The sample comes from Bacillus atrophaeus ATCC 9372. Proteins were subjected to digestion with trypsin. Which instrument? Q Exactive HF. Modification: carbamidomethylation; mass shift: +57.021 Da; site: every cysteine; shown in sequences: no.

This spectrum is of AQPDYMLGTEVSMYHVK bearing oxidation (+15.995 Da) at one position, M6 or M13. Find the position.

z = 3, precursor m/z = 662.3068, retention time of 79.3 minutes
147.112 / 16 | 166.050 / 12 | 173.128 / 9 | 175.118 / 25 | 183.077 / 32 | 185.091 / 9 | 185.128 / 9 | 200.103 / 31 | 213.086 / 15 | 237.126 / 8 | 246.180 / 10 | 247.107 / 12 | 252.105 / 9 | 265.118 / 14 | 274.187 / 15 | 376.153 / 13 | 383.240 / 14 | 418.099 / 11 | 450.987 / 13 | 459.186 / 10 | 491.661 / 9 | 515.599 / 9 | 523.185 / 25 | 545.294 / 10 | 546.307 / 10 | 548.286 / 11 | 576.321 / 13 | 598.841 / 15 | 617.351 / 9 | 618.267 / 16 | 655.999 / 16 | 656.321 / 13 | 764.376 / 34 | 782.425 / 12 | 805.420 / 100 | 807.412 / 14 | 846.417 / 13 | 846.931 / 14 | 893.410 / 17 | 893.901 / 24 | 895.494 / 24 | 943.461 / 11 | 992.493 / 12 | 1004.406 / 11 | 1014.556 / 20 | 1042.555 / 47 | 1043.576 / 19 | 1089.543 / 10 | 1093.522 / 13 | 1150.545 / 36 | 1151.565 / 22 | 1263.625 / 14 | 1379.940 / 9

A fit to y6 at 764.376, y10 at 1150.545 and y11 at 1263.625 is obtained with M6 and not with M13. The residue carrying it is M6: AQPDYM(+15.99)LGTEVSMYHVK.

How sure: firm, 99%
Labelled peaks: y1 = 147.112; b2-17 = 183.077; b2 = 200.103; y2 = 246.180; y3 = 383.240; internal-PDYM(+15.99) = 523.185; y4 = 546.307; y6 = 764.376; y7-17 = 846.417; y15(2+) = 893.410; y8 = 992.493; y9 = 1093.522; y10 = 1150.545; y11 = 1263.625